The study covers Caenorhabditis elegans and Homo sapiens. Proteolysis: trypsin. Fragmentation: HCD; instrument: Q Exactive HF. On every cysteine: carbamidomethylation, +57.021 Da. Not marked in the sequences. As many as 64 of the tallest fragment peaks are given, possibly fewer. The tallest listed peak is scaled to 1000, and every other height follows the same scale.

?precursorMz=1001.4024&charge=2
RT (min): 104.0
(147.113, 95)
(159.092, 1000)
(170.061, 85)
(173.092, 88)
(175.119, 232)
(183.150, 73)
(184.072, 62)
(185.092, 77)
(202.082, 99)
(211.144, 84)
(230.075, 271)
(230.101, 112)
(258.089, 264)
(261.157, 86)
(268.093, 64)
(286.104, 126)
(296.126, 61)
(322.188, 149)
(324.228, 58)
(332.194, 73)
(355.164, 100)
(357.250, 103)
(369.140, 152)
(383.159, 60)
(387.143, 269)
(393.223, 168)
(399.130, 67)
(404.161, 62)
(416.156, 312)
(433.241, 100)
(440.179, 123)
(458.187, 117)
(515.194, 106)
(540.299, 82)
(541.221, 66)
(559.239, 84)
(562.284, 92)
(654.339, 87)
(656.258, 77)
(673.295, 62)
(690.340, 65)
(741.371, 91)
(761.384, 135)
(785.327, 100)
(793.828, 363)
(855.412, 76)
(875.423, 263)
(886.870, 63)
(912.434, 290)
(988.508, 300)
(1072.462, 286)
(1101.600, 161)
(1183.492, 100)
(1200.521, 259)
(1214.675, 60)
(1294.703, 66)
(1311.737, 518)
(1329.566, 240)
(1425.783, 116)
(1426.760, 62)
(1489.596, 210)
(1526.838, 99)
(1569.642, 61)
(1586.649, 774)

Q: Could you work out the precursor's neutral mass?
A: 2000.790 Da = 2 × (m/z − 1.00728).

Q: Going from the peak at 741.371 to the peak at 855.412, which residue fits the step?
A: Observed 114.041, residue mass 114.043, matched to asparagine (N).

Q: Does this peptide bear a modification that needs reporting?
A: No modification to report.

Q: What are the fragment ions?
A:
159.092	immonium W
175.119	y1
202.082	a2
230.075	b2
258.089	int. PC
322.188	y2
393.223	y3
399.130	b3-NH3
416.156	b3
515.194	int. PCEQ
540.299	y4
654.339	y5
741.371	y6
793.828	y13(2+)
855.412	y7
886.870	y14(2+)
912.434	y8
1072.462	y9
1183.492	y10-NH3
1200.521	y10
1329.566	y11
1489.596	y12
1569.642	y13-NH3
1586.649	y13

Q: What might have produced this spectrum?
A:
1. NDWPCEQCGNSNFAFR (confidence 99%)
Another precursor seems to contribute: DSTTATNPLLLNAQETANK/2 at m/z 1001.51, with y1 147.113, y2 261.157, y3 332.194, y4 433.241, y5 562.284, y6 690.340, y7 761.384, y8 875.423, y9 988.508, y11 1214.675, y12 1311.737